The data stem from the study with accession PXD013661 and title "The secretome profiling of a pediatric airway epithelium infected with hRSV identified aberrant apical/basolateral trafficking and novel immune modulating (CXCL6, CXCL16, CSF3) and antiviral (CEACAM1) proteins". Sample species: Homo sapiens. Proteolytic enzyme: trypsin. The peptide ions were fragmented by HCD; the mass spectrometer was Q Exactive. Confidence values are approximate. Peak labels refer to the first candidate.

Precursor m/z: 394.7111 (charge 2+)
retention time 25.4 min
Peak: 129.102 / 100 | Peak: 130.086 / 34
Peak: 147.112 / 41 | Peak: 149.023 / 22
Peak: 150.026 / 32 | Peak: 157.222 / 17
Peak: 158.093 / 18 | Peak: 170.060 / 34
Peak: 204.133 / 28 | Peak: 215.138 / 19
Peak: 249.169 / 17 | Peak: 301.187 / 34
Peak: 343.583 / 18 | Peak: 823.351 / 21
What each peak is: [(147.112, "y1"), (204.133, "y2"), (301.187, "y3"), (129.102, "y1-H2O"), (130.086, "y1-NH3")]
Candidates:
  KTEEPGK	95%
PTMs: none
Calculated mass: 787.4076 Da
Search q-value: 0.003
Residues whose order the peaks leave open: K1-E4